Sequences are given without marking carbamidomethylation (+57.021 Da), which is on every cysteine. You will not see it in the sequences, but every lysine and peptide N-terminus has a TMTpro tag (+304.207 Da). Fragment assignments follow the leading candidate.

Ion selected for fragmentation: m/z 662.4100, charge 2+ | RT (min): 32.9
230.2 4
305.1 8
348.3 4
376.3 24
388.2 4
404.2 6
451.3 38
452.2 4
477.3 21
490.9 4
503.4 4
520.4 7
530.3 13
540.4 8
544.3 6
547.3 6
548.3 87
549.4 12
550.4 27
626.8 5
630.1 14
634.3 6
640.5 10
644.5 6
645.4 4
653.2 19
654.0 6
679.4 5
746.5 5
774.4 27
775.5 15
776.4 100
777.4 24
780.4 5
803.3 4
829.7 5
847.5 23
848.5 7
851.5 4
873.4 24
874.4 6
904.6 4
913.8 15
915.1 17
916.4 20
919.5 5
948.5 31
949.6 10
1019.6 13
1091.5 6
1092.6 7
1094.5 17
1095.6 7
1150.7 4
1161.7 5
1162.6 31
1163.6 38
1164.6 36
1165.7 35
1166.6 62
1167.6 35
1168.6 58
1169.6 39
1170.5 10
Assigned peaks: y4 (776.4) | b3 (548.3) | y1 (451.3) | y6 (948.5) | b5 (774.4) | y2 (550.4) | b6 (873.4) | y4 iso1 (777.4) | b1 (376.3) | y5 (847.5) | b2 (477.3) | prec-H2O++ (653.2) | b5 iso1 (775.5) | b3-H2O (530.3) | b3 iso1 (549.4) | y6 iso1 (949.6) | a3 (520.4) | y5 iso1 (848.5) | b6 iso1 (874.4) | a5 (746.5) | y3 (679.4) | a1 (348.3) | b4 (645.4) | y1 iso1 (452.2)
Assignment: ATAPEVK 0.99
Modifications: only the fixed ones | Chemical formula: C47[13C]14H104N10[15N]4O17 | Mass error: -0.0 ppm | Intensity explained: 48% | Backbone bonds with an ion: 6 of 6 | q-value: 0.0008 | Observed mass: 1322.805 Da

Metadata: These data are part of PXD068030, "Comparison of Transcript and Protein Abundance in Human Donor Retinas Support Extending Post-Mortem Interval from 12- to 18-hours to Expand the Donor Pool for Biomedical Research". In terms of species, the sample is from Homo sapiens. Sample conditions: material: retina (macular punch inferior to fovea); mixed in multiplex: post-mortem interval 12 h and 18 h, 7 donors; fraction: high pH fraction 24% acetonitrile. The digest was prepared with trypsin. Measured on Orbitrap Eclipse (CID). Fragment m/z values are accurate only to about 0.5.